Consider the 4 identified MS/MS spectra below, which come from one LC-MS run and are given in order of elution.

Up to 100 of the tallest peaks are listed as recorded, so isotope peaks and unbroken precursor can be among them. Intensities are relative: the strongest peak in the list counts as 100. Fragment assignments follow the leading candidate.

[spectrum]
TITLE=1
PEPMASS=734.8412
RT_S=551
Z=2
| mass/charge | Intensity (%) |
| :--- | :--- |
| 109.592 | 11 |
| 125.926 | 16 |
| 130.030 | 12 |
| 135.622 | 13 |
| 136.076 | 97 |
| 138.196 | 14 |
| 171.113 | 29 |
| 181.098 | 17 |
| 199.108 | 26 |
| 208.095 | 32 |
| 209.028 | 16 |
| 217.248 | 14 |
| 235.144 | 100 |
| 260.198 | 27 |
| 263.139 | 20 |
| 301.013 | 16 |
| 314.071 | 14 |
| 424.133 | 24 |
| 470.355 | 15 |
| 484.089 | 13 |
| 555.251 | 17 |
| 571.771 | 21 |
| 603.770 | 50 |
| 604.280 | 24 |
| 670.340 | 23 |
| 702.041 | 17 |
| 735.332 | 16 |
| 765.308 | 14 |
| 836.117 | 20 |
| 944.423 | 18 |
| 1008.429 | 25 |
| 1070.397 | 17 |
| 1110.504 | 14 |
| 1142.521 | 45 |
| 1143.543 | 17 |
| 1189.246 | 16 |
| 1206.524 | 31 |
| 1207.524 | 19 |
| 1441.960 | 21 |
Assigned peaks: 235.144 a2+, 136.076 imm Y, 603.770 y10++, 1206.524 y10+, 1008.429 y8+, 604.280 y5-NH3+, 571.771 y10-CH4SO++, 263.139 b2+, 1207.524 y10+ 13C, 555.251 y9++
Leading candidate: YVPTEEEM(+15.99)NRGK - 90%
Error: +1.0 ppm
Share of listed intensity explained: 42%
Protein's organism: Nitrospira moscoviensis
Measured neutral mass: 1467.668 Da

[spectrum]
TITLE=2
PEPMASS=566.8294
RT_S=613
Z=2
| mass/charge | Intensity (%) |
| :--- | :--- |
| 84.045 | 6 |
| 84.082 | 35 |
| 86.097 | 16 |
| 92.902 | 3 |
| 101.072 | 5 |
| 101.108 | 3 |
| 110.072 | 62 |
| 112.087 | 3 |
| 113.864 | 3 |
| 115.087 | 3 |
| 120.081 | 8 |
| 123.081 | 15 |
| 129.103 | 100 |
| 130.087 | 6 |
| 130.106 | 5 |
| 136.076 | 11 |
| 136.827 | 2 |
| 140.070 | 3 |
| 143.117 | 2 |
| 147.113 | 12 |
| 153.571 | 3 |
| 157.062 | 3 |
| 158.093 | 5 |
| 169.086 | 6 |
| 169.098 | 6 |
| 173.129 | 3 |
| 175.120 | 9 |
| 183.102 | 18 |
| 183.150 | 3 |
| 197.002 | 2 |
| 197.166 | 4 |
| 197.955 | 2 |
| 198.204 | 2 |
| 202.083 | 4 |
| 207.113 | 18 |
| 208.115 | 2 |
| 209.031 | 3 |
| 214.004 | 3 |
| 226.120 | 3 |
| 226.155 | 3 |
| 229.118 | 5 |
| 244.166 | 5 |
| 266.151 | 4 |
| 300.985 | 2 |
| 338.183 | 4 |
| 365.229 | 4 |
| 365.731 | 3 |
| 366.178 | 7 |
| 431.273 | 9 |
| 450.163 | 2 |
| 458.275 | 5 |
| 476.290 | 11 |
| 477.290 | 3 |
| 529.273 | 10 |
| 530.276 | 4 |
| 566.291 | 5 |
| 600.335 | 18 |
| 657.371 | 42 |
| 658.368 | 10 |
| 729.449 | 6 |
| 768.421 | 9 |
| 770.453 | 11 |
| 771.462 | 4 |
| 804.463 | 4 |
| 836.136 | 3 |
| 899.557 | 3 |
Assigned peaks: 129.103 y1-H2O+, 657.371 y5+, 84.082 imm K-NH3, 207.113 a2+, 86.097 imm L/I, 147.113 y1+, 476.290 b4+, 770.453 y6+, 431.273 y3+, 120.081 imm F, 84.045 imm E-H2O, 130.087 y1-NH3+, 101.072 imm Q, 458.275 b4-H2O+, 130.106 y1-H2O+ 13C, 771.462 y6+ 13C, 477.290 b4+ 13C, 112.087 imm R-NH3, 101.108 imm K, 208.115 a2+ 13C
Leading candidate: SFKLPEQRK - 90%
Error: +3.7 ppm
Share of listed intensity explained: 51%
Protein's organism: Nitrospira moscoviensis
Measured neutral mass: 1131.644 Da

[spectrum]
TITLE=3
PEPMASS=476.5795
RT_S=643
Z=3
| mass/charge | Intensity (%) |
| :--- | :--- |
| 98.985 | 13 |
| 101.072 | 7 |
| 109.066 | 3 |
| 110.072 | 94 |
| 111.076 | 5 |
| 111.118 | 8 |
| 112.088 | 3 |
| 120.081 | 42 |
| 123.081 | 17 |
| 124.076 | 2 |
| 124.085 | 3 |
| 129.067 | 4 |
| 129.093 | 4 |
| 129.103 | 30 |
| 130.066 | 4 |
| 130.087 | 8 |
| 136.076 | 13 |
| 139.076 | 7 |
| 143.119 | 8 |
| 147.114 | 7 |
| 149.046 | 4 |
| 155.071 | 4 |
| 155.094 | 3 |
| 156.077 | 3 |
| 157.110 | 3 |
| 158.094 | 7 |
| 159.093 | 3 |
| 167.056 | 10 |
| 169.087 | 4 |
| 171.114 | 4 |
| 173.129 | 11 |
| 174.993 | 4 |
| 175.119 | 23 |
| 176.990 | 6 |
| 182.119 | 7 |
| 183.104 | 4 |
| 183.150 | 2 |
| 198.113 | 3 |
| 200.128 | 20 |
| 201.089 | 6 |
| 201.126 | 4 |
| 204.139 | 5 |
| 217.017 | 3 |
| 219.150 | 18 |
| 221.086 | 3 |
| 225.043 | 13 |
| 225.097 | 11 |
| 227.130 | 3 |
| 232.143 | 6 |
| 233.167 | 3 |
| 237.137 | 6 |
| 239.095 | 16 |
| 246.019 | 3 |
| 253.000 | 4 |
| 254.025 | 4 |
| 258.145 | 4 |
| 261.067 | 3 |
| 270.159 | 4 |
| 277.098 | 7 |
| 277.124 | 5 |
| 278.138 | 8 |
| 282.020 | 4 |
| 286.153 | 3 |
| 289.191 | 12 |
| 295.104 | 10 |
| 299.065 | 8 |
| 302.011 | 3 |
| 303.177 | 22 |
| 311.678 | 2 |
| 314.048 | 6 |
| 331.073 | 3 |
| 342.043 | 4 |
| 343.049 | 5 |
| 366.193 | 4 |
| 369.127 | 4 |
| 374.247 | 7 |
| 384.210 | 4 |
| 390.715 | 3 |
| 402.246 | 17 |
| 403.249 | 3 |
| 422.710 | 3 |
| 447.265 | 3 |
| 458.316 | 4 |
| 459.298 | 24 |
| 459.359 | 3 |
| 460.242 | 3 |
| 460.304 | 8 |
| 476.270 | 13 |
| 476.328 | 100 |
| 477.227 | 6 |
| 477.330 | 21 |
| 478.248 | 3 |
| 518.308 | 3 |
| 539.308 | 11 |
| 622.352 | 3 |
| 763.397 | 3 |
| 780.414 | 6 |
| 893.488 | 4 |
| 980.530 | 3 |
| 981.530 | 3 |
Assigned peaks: 110.072 imm H, 120.081 imm F, 175.119 y1+, 303.177 y3+, 219.150 a2+, 402.246 y4+, 539.308 y5+, 158.094 y1-NH3+, 780.414 y8-CH4SO+, 232.143 y2+, 111.076 imm H 13C, 258.145 internal SLG, 366.193 b3-H2O+, 384.210 b3+, 270.159 y5++, 403.249 y4+ 13C, 980.530 y10-CH4SO+, 981.530 y10-CH4SO+ 13C, 157.110 y1-H2O+, 422.710 y8++, 286.153 y3-NH3+, 112.088 imm R-NH3
Leading candidate: FVHSLGTM(+15.99)HVAGR - 99%
Error: +1.9 ppm
Share of listed intensity explained: 32%
Protein's organism: Nitrospira moscoviensis
Measured neutral mass: 1426.717 Da

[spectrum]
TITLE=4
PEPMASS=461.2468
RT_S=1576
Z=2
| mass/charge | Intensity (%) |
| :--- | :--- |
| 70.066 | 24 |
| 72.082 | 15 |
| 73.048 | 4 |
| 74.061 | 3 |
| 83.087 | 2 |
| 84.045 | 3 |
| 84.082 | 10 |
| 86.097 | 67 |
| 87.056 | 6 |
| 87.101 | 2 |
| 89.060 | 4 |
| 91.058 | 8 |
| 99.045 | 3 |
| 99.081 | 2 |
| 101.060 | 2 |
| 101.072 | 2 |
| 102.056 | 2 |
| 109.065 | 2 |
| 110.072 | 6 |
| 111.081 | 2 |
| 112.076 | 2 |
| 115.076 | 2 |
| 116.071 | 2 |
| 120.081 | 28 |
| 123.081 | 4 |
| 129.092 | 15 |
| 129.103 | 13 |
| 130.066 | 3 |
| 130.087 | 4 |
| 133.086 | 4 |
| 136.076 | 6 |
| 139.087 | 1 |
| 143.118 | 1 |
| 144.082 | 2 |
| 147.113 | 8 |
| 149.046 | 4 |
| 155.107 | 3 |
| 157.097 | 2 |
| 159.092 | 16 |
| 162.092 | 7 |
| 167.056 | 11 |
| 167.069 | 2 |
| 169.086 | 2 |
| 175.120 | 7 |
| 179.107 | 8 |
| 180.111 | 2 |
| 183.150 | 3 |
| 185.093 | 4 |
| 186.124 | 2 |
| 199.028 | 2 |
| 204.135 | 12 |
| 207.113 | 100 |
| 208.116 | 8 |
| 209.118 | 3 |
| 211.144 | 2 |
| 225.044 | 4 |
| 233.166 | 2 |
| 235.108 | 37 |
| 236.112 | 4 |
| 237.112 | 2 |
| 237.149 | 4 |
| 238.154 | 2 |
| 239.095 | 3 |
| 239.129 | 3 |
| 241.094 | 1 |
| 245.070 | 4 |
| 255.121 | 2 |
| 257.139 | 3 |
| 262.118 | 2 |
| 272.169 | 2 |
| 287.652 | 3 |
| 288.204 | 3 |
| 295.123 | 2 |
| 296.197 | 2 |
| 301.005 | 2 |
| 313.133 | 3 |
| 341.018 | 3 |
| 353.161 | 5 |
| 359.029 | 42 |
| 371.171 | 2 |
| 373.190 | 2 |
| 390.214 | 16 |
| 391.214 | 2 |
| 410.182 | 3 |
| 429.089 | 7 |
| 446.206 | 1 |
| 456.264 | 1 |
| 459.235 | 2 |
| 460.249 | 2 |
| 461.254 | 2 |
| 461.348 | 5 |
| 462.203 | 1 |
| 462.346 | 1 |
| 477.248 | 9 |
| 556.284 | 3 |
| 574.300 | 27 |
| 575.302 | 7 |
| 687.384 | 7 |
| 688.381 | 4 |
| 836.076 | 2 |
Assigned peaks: 207.113 a2+, 86.097 imm L/I, 235.108 b2+, 120.081 imm F, 574.300 y5+, 70.066 imm P, 159.092 imm W, 390.214 y3+, 129.103 y1-H2O+, 204.135 y2+, 84.082 imm K-NH3, 477.248 y4+, 208.116 a2+ 13C, 147.113 y1+, 687.384 y6+, 575.302 y5+ 13C, 353.161 internal PSW-H2O, 185.093 internal PS, 130.087 y1-NH3+, 236.112 b2+ 13C, 688.381 y6+ 13C, 556.284 y5-H2O+, 183.150 internal LP-CO, 209.118 a2+ 13C2, 239.129 y4++, 287.652 y5++, 391.214 y3+ 13C, 87.101 imm L/I 13C, 371.171 internal PSW, 459.235 y4-H2O+, 211.144 internal LP, 373.190 y3-NH3+, 186.124 y2-H2O+, 157.097 internal PS-CO, 237.112 b2+ 13C2
Leading candidate: SFLPSWGK - 99%
Error: +3.7 ppm
Share of listed intensity explained: 63%
Protein's organism: Nitrospira moscoviensis
Measured neutral mass: 920.479 Da

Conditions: The sample was obtained from Nitrospira moscoviensis. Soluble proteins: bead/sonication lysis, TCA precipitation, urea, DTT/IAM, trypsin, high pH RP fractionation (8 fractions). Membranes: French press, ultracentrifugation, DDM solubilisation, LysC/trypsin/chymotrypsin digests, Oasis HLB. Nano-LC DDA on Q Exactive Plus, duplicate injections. Sample conditions: strain: M-1; genome: NZ_CP011801.1; material: cells; medium: NOB mineral salts medium with nitrite; setting: membrane bioreactor, steady state; extract: membrane protein fraction (DDM solubilised). Cleavage enzyme: trypsin.